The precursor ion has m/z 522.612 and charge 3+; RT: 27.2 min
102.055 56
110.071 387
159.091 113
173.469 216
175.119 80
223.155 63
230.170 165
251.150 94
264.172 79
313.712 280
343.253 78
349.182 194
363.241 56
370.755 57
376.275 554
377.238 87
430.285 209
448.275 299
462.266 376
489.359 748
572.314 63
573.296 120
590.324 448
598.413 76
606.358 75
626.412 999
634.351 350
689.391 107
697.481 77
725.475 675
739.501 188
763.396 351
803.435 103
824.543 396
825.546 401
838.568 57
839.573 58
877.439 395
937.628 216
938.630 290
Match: (+229.16)-FAWENVQLSSR
Match confidence: very strong
Modifications: a TMT 6/10/11-plex tag on the N-terminus
Formula: C68[13C]4H109N18[15N]O20
Calculated monoisotopic mass: 1564.8201 Da
Bond coverage: 9 of 10
Organism: Chaetomium thermophilum
Neutral mass: 1564.814 Da
Residues whose order the peaks leave open: none
Fragment ions:
102.055 56 E immonium
110.071 387 unknown
159.091 113 W immonium
173.469 216 unknown
175.119 80 y1
223.155 63 unknown
230.170 165 cleaved tag
251.150 94 unknown
264.172 79 unknown
313.712 280 unknown
343.253 78 unknown
349.182 194 y3
363.241 56 unknown
370.755 57 unknown
376.275 554 unknown
377.238 87 b1
430.285 209 unknown
448.275 299 b2
462.266 376 y4
489.359 748 unknown
572.314 63 y5-H2O
573.296 120 y5-NH3
590.324 448 y5
598.413 76 unknown
606.358 75 a3
626.412 999 unknown
634.351 350 b3
689.391 107 y6
697.481 77 unknown
725.475 675 unknown
739.501 188 unknown
763.396 351 b4
803.435 103 y7
824.543 396 unknown
825.546 401 unknown
838.568 57 unknown
839.573 58 unknown
877.439 395 b5
937.628 216 unknown
938.630 290 unknown
Probable second peptide in the scan: (+229.16)-LSPVVVLHLK(+229.16) (3+), giving 376.275 [y1], 430.285 [b2], 489.359 [y2], 725.475 [b5], 739.501 [y4], 824.543 [b6], 838.568 [y5], 937.628 [b7]

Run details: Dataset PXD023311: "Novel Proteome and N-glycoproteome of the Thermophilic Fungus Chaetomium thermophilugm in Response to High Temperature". Material from Thermochaetoides thermophila was analysed. Sample conditions: strain: CGMCC 3.17990; material: mycelium; medium: CCM medium; time: 3 days growth; temperature: 30, 50 and 55 °C mixed in one TMT set; fraction: 18. Enzymatic digestion was performed using trypsin. Acquisition details: instrument Q Exactive Plus, fragmentation HCD.